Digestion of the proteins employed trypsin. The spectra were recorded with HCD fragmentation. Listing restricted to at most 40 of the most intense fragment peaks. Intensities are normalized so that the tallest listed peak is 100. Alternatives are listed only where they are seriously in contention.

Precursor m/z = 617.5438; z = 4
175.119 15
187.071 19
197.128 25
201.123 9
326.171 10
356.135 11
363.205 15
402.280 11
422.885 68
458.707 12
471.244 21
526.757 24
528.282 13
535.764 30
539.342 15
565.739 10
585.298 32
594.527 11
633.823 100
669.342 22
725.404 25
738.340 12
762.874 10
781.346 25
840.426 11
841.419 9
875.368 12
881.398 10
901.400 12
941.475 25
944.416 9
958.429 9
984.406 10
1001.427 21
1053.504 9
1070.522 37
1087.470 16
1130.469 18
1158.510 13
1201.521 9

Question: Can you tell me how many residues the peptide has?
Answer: 21 residues long.

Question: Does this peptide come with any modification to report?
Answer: Affirmative: carbamylation on the N-terminus.

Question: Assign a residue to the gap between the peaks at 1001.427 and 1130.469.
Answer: They sit 129.042 apart, and that matches glutamate (E) (residue mass 129.043).

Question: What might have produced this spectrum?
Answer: (+43.01)-KEHLDDYGEAPVETDGEHVKR
Confidence: almost certain
Lower-ranked matches: none close

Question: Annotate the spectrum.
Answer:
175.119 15 y(1)
187.071 19 internal-GE
197.128 25 internal-PV
201.123 9 none
326.171 10 internal-PVE
356.135 11 none
363.205 15 y(6)++
402.280 11 y(3)
422.885 68 y(11)+++
458.707 12 none
471.244 21 y(8)++
526.757 24 y(9)-H2O++
528.282 13 none
535.764 30 y(9)++
539.342 15 y(4)
565.739 10 b(9)++
585.298 32 y(10)++
594.527 11 none
633.823 100 y(11)++
669.342 22 y(12)++
725.404 25 y(6)
738.340 12 none
762.874 10 none
781.346 25 b(6)
840.426 11 y(7)
841.419 9 none
875.368 12 none
881.398 10 none
901.400 12 none
941.475 25 y(8)
944.416 9 b(7)
958.429 9 none
984.406 10 b(8)-NH3
1001.427 21 b(8)
1053.504 9 y(9)-NH3
1070.522 37 y(9)
1087.470 16 none
1130.469 18 b(9)
1158.510 13 none
1201.521 9 b(10)

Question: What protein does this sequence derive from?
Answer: Ski-like protein (SKIL, P12757), residues 51 to 71.

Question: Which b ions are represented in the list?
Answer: b6, b7, b8, b9 and b10.

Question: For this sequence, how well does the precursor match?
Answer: The m/z calculates to 617.5426, so the error is +2.0 ppm.